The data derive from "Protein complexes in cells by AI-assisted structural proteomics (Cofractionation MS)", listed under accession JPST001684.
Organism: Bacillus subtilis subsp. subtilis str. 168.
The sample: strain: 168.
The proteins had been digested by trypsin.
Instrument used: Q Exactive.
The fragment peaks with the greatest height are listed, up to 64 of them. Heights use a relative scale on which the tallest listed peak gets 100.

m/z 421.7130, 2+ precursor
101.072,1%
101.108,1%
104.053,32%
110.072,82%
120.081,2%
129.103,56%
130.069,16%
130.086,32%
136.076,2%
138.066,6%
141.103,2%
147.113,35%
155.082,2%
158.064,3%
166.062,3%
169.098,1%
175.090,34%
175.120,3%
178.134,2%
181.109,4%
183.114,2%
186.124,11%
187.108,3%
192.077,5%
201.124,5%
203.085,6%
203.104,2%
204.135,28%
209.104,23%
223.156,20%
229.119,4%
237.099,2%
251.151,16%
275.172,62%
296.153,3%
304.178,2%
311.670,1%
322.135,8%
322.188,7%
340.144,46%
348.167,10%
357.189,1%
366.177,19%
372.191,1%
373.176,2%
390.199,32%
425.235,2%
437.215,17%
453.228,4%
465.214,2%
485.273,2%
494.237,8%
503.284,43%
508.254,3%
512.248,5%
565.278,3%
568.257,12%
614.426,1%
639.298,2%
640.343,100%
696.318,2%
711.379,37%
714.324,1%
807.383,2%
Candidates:
  MAHIDAGK - 0.99
Modified residues: none; Theoretical neutral mass: 841.4116 Da; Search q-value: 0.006; Species: Bacillus subtilis; Measured neutral mass: 841.411 Da
Fragment ions: 101.108 [imm(K)] | 104.053 [imm(M)] | 110.072 [imm(H)] | 129.103 [y1-H2O] | 130.086 [y1-NH3] | 147.113 [y1] | 175.090 [a2] | 181.109 [AH-CO internal] | 186.124 [y2-H2O] | 187.108 [y2-NH3] | 201.124 [ID-CO internal] | 203.085 [b2] | 204.135 [y2] | 209.104 [AH internal] | 223.156 [HI-CO internal] | 229.119 [ID internal] | 251.151 [HI internal] | 275.172 [y3] | 311.670 [y6-H2O^2+] | 322.135 [b3-H2O] | 322.188 [AHI internal] | 340.144 [b3] | 366.177 [HID internal] | 372.191 [y4-H2O] | 373.176 [y4-NH3] | 390.199 [y4] | 425.235 [a4] | 437.215 [AHID internal] | 453.228 [b4] | 485.273 [y5-H2O] | 503.284 [y5] | 568.257 [b5] | 639.298 [b6] | 640.343 [y6] | 696.318 [b7] | 711.379 [y7]